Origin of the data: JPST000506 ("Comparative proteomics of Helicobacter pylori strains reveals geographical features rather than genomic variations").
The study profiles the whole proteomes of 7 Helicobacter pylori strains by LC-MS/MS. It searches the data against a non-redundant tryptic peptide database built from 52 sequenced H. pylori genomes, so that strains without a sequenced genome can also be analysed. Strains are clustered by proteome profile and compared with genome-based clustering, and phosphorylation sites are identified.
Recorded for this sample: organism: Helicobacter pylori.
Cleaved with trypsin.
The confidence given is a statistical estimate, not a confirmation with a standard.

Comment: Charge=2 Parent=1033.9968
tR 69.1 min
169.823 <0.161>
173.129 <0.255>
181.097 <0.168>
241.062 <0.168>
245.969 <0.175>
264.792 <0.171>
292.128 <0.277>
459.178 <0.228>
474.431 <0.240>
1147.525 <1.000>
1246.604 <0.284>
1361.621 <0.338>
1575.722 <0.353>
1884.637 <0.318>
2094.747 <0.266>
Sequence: SLYQTLDVSENANQDEIK, probability 60%; another sequence or form, probability 40%
Measured neutral mass: 2065.979 Da
Ions assigned:
y10 1147.53
y14 1575.72
y12 1361.62
y11 1246.60
int YQ 292.13
a2 173.13